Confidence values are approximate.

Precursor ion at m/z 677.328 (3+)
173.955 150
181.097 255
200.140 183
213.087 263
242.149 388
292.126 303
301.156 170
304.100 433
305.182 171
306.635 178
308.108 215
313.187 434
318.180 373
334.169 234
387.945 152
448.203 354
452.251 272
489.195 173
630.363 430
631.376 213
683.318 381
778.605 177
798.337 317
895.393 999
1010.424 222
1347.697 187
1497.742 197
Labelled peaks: 305.182 y3 +SAK | 452.251 y4 +F | 683.318 y6 +AC[+57.0215] | 798.337 y7 +D | 895.393 y8 +P | 448.203 y8++ | 1010.424 y9 +D | 318.180 b3 +FGI | 630.363 b6 +AAK[+42.0106] | 200.140 y2-H2O | 213.087 int(DP) | 242.149 int(AK[+42.0106]) | 308.108 int(C[+57.0215]F) | 313.187 int(AAK[+42.0106])
Possible identities:
  FGIAAK[+42.0106]YQVDPDAC[+57.0215]FSAK (highly likely)
Elemental formula: C92H136N22O28S; Explained intensity: 64%; Bond coverage: 8 of 17; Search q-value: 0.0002; Protein match: Non-selective voltage-gated ion channel VDAC1 (Vdac1, Q60932); Location: 232-249; Organism: Mus musculus; Measured neutral mass: 2028.962 Da; Order not fixed by the main ion series: F1-I3, A4-K6, Y7-V9, A13-C14, S16-K18

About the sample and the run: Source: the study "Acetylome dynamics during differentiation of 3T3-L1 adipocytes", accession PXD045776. The sample was sourced from Mus musculus. Experimental condition: strain: 3T3-L1; material: differentiating adipocyte cells; extract: acetyl-lysine peptide immunoaffinity enrichment. The digest was prepared with trypsin. Acquisition was done on Q Exactive HF.